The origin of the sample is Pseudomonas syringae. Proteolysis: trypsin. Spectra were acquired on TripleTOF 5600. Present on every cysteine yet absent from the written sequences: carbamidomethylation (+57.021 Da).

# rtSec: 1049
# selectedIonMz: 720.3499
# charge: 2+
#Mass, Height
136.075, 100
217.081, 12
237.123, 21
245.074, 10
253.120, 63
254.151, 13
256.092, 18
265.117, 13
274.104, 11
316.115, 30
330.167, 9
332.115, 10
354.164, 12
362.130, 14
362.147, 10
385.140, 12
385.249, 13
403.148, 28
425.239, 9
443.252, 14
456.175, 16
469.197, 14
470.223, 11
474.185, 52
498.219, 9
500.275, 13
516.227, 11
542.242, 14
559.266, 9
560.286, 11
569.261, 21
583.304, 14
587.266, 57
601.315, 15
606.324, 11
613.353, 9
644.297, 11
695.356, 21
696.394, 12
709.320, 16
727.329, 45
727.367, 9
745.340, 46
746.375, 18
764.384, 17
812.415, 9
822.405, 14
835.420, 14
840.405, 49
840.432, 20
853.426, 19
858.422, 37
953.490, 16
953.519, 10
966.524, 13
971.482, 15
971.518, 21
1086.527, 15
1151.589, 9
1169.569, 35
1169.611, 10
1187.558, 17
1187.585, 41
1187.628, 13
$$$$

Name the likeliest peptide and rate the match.
ASDEALGTLIDTYA - 0.99

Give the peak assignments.
Imm-Y 136.075, internal-DT 217.081, y2+ 253.120, b3-H2O+ 256.092, b3+ 274.104, internal-DEA 316.115, internal-IDT 330.167, y3+ 354.164, b4-H2O+ 385.140, internal-LGTL 385.249, b4+ 403.148, internal-TLID 443.252, b5-H2O+ 456.175, y4+ 469.197, b5+ 474.185, b6-H2O+ 569.261, b6+ 587.266, b7+ 644.297, y6+ 695.356, b8-H2O+ 727.329, b8+ 745.340, y8-H2O+ 835.420, b9-H2O+ 840.405, y8+ 853.426, b9+ 858.422, b10-H2O+ 953.490, y9+ 966.524, b10+ 971.518, b11+ 1086.527, b12-H2O+ 1169.569, b12+ 1187.585

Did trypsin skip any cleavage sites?
There are none.